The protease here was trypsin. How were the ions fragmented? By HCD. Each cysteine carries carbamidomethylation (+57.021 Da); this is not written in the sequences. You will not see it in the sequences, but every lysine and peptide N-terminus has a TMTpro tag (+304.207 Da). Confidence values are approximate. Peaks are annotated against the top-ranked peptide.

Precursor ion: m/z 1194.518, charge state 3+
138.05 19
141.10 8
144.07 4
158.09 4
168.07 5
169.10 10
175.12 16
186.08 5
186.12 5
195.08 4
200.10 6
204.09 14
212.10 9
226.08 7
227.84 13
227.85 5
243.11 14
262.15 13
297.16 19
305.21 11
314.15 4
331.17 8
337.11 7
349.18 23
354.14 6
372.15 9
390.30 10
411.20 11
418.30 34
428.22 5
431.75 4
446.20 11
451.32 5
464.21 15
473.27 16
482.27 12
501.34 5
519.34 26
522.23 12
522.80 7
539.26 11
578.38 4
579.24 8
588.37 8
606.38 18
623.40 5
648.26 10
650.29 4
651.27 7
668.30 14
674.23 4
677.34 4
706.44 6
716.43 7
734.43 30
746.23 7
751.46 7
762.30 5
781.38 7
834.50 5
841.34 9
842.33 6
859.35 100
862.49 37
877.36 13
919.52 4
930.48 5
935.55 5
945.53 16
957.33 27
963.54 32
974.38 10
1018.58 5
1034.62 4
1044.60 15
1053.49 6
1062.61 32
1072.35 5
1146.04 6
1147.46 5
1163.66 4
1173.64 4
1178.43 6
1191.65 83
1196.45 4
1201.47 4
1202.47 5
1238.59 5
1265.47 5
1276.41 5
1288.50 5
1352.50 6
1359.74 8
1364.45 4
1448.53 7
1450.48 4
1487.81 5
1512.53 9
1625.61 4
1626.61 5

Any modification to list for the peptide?
Yes. Modification entry: oxidation on M20 and phosphorylation on S24.

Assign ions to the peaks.
- 175.12: y1 +R
- 262.15: y2 +S
- 349.18: y3 +S
- 464.21: y4 +D
- 579.24: y5 +D
- 746.23: y6 +S(ph)
- 957.33: y8 +PN
- 1072.35: y9 +D
- 1276.41: y11 +GM(ox)
- 1450.48: y13 +SS
- 418.30: b1 +L
- 519.34: b2 +T
- 606.38: b3 +S
- 734.43: b4 +Q
- 862.49: b5 +Q
- 963.54: b6 +T
- 1062.61: b7 +V
- 1191.65: b8 +E
- 1359.74: b10 +PA
- 1487.81: b11 +Q
- 158.09: y1-NH3
- 331.17: y3-H2O
- 446.20: y4-H2O
- 648.26: y6-H3PO4
- 762.30: y7-H3PO4
- 859.35: y8-H3PO4
- 974.38: y9-H3PO4
- 1178.43: y11-H3PO4
- 1265.47: y12-H3PO4
- 1352.50: y13-H3PO4
- 1512.53: y14-H3PO4
- 1625.61: y15-H3PO4
- 501.34: b2-H2O
- 588.37: b3-H2O
- 716.43: b4-H2O
- 945.53: b6-H2O
- 1044.60: b7-H2O
- 1173.64: b8-H2O
- 390.30: a1
- 578.38: a3
- 706.44: a4
- 834.50: a5
- 935.55: a6
- 1034.62: a7
- 1163.66: a8
- 141.10: internal PA-CO
- 169.10: internal PA
- 200.10: internal AQ
- 212.10: internal PN
- 243.11: internal QN
- 297.16: internal PAQ
- 314.15: internal AQN
- 354.14: internal NQE-H2O
- 372.15: internal NQE
- 411.20: internal PAQN
- 539.26: internal PAQNQ
- 668.30: internal PAQNQE
- 305.21: intact tag
- 1626.61: y15-H3PO4 isotope

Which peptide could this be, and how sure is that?
LTSQQTVEPAQNQEICSSGM(ox)DPNS(ph)DDSSR
Match probability: 0.99
Lower-ranked matches: none

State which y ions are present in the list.
y1, y2, y3, y4, y5, y6, y8, y9, y11 and y13.